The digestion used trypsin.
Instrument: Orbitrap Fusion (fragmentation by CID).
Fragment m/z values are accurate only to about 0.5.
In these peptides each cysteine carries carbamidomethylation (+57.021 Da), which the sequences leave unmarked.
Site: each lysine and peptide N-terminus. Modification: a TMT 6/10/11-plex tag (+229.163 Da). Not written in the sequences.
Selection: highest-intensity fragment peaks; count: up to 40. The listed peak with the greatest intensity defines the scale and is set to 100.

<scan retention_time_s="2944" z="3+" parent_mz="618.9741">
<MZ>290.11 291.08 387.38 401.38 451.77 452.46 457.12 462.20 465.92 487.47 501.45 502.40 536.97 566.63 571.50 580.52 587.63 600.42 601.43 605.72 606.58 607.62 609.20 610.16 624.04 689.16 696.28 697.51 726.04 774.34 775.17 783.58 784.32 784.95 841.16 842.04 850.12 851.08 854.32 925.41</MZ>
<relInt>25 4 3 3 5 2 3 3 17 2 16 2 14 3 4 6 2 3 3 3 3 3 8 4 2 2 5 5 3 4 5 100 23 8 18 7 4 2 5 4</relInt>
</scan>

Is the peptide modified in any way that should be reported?
No modification to report.

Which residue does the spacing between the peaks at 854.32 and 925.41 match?
It works out to 71.09, which fits alanine (A) (residue mass 71.04).

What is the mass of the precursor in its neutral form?
M = (m/z − 1.00728) × 3 = 1853.900 Da.

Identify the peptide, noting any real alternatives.
RLSSQEAASSFGDDR
Assignment confidence: high

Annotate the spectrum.
y2 at 290.11, y4 at 462.20, y5 at 609.20, y6 at 696.28, y8 at 854.32, y9 at 925.41, b6^2 at 465.92, b7^2 at 501.45, b8^2 at 536.97, b11^2 at 697.51, b12^2 at 726.04, b13^2 at 783.58, b14^2 at 841.16, b5-NH3 at 784.32, y5 iso1 at 610.16

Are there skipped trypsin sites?
1 in total, after R1.

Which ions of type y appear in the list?
y2, y4, y5, y6, y8 and y9.